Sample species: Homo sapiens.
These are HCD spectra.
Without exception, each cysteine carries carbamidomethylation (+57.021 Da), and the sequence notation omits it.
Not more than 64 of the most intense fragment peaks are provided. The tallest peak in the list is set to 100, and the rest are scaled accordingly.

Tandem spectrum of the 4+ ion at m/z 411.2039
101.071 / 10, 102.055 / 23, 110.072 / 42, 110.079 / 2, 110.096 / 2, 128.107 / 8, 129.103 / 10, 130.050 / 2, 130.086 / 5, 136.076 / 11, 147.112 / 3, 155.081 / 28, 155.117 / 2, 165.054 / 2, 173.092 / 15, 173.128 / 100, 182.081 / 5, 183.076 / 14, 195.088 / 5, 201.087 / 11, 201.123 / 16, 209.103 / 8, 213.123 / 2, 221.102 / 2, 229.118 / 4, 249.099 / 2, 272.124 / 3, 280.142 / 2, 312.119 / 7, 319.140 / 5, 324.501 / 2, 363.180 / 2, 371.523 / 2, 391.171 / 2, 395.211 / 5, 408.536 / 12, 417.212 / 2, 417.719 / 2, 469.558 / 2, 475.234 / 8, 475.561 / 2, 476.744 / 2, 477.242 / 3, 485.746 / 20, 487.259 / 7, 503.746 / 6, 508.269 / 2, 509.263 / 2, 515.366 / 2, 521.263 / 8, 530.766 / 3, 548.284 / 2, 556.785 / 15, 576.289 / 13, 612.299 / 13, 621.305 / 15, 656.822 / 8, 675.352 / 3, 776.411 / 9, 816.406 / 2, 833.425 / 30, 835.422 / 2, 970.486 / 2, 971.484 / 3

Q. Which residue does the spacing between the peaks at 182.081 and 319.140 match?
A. Spacing 137.059 -> histidine (H), residue mass 137.059.

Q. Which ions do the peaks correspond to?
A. 182.081 [y1+], 319.140 [y2+], 576.289 [y4+], 675.352 [y5+], 776.411 [y6+], 833.425 [y7+], 417.212 [y7++], 970.486 [y8+], 485.746 [y8++], 521.263 [y9++], 556.785 [y10++], 371.523 [y10+++], 621.305 [y11++], 656.822 [y12++], 201.123 [b2+], 816.406 [y7-NH3+], 476.744 [y8-H2O++], 612.299 [y11-H2O++], 173.128 [a2+], 173.092 [int EA-CO], 183.076 [int EA-H2O], 195.088 [int HG], 201.087 [int EA], 209.103 [int AH], 229.118 [int VE], 272.124 [int AEA], 280.142 [int AAH], 102.055 [imm(E)], 110.072 [imm(H)], 136.076 [imm(Y)], 477.242 [y8-H2O++ M+1]

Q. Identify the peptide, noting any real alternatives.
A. TVEAEAAHGTVTRHY, 99%